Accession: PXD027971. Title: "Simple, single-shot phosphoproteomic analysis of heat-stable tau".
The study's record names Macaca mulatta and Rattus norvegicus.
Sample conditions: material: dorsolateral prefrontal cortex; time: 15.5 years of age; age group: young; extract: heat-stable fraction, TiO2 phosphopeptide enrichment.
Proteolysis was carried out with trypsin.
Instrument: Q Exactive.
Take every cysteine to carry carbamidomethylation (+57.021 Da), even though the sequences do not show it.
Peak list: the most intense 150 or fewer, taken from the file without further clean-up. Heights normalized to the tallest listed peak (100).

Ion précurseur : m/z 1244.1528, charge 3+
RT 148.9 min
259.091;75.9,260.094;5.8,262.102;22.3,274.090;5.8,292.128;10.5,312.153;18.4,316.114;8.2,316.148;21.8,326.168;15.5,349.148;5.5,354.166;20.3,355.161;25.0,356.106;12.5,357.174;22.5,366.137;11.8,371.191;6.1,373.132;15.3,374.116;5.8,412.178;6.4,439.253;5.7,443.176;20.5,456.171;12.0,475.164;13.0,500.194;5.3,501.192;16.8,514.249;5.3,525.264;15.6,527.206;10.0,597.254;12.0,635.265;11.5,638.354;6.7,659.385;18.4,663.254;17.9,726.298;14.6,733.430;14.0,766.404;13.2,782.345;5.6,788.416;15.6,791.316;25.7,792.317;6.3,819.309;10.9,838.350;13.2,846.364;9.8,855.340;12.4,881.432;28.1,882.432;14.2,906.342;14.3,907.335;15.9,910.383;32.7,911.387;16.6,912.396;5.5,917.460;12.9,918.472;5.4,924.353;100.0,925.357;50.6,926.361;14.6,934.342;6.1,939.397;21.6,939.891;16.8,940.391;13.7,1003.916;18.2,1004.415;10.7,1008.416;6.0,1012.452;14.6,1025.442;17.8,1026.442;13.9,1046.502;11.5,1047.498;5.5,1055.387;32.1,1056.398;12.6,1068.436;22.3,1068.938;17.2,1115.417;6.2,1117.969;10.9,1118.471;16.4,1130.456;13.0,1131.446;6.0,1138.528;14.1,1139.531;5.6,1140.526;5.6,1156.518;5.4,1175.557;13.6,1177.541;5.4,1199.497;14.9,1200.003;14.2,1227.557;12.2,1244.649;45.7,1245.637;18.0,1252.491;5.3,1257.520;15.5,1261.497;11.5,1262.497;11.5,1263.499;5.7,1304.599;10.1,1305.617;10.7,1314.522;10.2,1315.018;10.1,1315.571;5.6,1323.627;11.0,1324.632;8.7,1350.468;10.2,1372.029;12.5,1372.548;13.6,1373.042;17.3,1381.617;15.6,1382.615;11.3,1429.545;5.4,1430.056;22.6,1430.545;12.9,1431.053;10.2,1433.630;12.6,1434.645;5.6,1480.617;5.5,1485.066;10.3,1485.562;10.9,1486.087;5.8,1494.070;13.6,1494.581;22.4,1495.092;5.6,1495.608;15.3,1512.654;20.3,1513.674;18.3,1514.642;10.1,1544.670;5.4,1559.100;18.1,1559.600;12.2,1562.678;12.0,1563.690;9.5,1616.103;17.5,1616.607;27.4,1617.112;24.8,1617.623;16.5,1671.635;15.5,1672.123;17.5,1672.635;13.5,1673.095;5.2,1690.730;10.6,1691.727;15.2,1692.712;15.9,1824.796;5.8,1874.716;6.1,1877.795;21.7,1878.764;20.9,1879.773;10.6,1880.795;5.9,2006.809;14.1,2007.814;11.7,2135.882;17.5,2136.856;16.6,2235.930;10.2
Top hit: EEIQDEEDDDDYVEEGEEEEEEEEEGLRGEK
Estimated probability: 99%
Alternatives: none
Modified residues: none | Molecular formula: C149H220N36O76 | Matched intensity: 40% | Backbone bonds with an ion: 20 of 30 | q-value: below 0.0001 | Order not shown by the fragments: I3-Q4, D5-E6, G16-E17, G26-K31
Annotated peaks:
259.091	b2
1616.607	y27++ isotope
1617.112	y27++ 2nd isotope
357.174	internal-IQD
1494.581	y25++ isotope
1068.436	y18++
316.148	y3-NH3
1877.795	y16
939.397	y16++
354.166	b3-H2O
659.385	y6
1003.916	y17++
1672.123	y28-NH3++ isotope
2135.882	y18
1616.103	y27++
1068.938	y18++ isotope
939.891	y16++ isotope
1617.623	y27++ 3rd isotope
1118.471	y19++ isotope
788.416	y7
1671.635	y28-NH3++
373.132	internal-QDE
1691.727	y14
1199.497	y20++
726.298	b6-H2O
1200.003	y20++ isotope
2006.809	y17
940.391	y16++ 2nd isotope
1175.557	y10
1494.070	y25++
1672.635	y28-NH3++ 2nd isotope
917.460	y8
1433.630	y12
356.106	internal-DEE-H2O
1372.029	y23++
855.340	b7-H2O
1562.678	y13
597.254	b5-H2O
2007.814	y17 isotope
1046.502	y9
1485.562	y25-H2O++ isotope
1117.969	y19++
1004.415	y17++ isotope
1485.066	y25-H2O++
1314.522	y22++
1304.599	y11
1315.018	y22++ isotope
846.364	y14++
1563.690	y13 isotope
316.114	internal-EEG
371.191	internal-EIQ
374.116	internal-DEE
260.094	b2 isotope
1434.645	y12 isotope
1495.092	y25++ 2nd isotope
1047.498	y9 isotope
1429.545	y24++
1544.670	y13-H2O